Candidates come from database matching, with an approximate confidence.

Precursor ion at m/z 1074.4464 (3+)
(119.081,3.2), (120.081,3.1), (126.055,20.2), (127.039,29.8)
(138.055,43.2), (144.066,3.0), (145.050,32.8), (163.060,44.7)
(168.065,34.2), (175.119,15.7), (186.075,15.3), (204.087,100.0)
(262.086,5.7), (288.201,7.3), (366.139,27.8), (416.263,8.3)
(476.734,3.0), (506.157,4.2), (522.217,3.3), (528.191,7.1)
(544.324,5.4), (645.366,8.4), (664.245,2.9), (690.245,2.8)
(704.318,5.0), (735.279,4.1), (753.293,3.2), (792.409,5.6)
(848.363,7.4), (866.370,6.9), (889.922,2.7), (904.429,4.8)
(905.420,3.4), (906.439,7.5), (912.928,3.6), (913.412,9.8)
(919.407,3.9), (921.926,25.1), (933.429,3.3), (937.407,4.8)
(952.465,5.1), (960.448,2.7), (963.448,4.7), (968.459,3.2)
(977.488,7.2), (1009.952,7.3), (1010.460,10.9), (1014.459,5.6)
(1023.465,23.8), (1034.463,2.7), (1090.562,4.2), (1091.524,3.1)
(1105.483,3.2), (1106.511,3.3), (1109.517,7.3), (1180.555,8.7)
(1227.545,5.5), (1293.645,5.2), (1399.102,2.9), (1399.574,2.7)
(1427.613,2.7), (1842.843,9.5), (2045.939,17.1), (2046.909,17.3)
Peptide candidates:
1. GTFTDC(cam)ALAN(HexNAc2Hex6)M(ox)TQQIR, very likely, 90%
Modifications: carbamidomethylation on C6, an N-glycan of composition HexNAc2Hex6 on N10 and oxidation on M11
Elemental formula: C127H209N25O67S2
Share of listed intensity explained: 61%
Protein's organism: Rattus norvegicus
Precursor neutral mass: 3220.317 Da
Assigned peaks: 120.081 imm. F, 138.055 HexNAc fragment oxonium, 144.066 HexNAc fragment oxonium, 168.065 HexNAc-2H2O oxonium, 175.119 y1, 186.075 HexNAc-H2O oxonium, 204.087 HexNAc oxonium, 262.086 int NM(ox), 288.201 y2, 366.139 HexHexNAc oxonium, 416.263 y3, 522.217 b5, 528.191 Hex2HexNAc oxonium, 544.324 y4, 645.366 y5, 664.245 b6-H2O, 735.279 b7-H2O, 753.293 b7, 792.409 y6, 848.363 b8-H2O, 866.370 b8, 906.439 y7, 919.407 b9-H2O, 921.926 Y0++, 937.407 b9, 960.448 y8-NH3, 977.488 y8, 1023.465 Y1++, 1090.562 y9, 1427.613 b13, 1842.843 Y0, 2045.939 Y1

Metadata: The sample under study is from Rattus norvegicus. Conditions of this sample: material: decellularized polycaprolactone fiber reinforced biotube. Peptides were generated by digestion with trypsin. The measurements used Orbitrap Fusion as the mass spectrometer and HCD for fragmentation.